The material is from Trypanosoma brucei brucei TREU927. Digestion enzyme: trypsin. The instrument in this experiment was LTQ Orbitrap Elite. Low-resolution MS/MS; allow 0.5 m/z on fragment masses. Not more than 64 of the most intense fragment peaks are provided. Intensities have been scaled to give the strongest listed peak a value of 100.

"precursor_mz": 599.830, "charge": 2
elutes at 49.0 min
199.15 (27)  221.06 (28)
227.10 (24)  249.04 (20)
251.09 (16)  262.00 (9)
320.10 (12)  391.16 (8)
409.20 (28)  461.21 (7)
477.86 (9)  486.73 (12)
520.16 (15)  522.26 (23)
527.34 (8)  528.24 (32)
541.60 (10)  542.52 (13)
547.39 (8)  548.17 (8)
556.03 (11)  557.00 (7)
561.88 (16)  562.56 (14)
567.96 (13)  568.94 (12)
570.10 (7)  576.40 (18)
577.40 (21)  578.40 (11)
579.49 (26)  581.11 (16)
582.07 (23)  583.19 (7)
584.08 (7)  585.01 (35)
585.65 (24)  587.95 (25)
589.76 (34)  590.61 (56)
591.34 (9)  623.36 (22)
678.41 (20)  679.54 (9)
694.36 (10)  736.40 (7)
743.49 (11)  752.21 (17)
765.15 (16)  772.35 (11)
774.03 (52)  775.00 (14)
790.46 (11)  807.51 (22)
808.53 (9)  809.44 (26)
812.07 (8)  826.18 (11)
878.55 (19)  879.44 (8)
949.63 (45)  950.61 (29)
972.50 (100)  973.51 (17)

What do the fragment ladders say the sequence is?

Precursor (2+) at m/z 599.830: neutral mass 1197.645 Da.

y ions read from the C-terminal end; the starting point is water plus a proton (19.018):
y ion 409.20: +390.18 = a gap that this step does not resolve
y ion 522.26: +113.06 = L/I
y ion 623.36: +101.10 = T
y ion 694.36: +71.00 = A
y ion 809.44: +115.08 = D
y ion 972.50: +163.06 = Y
Step from the final y ion to the whole peptide (MH+): 226.15 = a gap that could be E + P, or L/I + L/I

Series: b; read from: N-terminus; start: a proton (1.007):
b2 227.10: +226.09 = a gap that could be E + P, or L/I + L/I
b ion 576.40: +349.30 = a gap that could be W + Y
b ion 790.46: +214.06 = a gap that could be D + V, or L/I + T
Spacing between the final b ion and MH+ minus water: 390.18 = a gap that this step does not resolve

The steps fix [226.09 Da]YDATL[390.18 Da], where a mass stands for residues that they leave open. Read L as L or I.

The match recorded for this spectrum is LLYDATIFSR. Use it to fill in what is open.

- LL: calculated 226.168, observed 226.09
- FSR: calculated 390.202, observed 390.18
The whole peptide comes to 1197.639 Da, against 1197.645 measured.

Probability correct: 90%
Annotation: y3 = 409.20 | y4 = 522.26 | y5 = 623.36 | y6 = 694.36 | y7 = 809.44 | y8 = 972.50 | y8++ = 486.73 | b2 = 227.10 | b5 = 576.40 | b7 = 790.46 | y3-H2O = 391.16 | b7-H2O = 772.35 | a2 = 199.15 | parent-H2O++ = 590.61 | y8 isotope = 973.51